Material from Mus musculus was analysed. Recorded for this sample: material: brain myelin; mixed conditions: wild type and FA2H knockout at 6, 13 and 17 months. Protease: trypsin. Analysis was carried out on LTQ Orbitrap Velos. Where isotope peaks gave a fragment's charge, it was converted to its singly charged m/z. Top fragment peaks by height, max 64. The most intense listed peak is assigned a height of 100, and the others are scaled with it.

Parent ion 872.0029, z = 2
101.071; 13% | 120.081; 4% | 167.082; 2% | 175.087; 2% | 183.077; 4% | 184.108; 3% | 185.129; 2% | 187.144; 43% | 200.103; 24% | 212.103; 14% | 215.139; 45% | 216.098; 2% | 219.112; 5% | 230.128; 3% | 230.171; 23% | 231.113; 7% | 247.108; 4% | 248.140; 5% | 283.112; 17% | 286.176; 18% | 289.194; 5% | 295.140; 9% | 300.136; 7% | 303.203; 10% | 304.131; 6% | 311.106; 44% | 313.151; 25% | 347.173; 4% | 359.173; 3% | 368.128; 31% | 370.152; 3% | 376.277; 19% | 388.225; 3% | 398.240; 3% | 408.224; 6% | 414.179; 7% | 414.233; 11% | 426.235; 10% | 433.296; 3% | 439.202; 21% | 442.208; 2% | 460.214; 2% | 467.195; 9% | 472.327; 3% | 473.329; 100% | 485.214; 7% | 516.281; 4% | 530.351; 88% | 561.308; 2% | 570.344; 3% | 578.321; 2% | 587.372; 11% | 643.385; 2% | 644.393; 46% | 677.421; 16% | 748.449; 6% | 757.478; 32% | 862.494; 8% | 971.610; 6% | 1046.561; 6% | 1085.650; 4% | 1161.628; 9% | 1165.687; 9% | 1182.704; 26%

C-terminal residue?
The residue is lysine (K).

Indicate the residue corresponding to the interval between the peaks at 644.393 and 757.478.
Gap 113.085: leucine or isoleucine (L/I), residue mass 113.084.

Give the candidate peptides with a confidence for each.
  TLAQFPNTLLGNPK(+229.16) - high, 99%

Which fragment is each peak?
101.071 imm Q
120.081 imm F
184.108 int(PN-CO)
185.129 int(LA)
187.144 a2
200.103 int(AQ)
212.103 int(PN)
215.139 b2
216.098 int(NT)
230.171 tag ion
286.176 b3
295.140 int(PNT-H2O)
313.151 int(PNT)
347.173 int(AQF)
359.173 int(FPN)
376.277 y1
398.240 int(LLGN)
414.233 b4
426.235 int(PNTL)
473.329 y2
561.308 b5
570.344 y3-NH3
587.372 y3
644.393 y4
757.478 y5
971.610 y7
1085.650 y8
1165.687 y9-NH3
1182.704 y9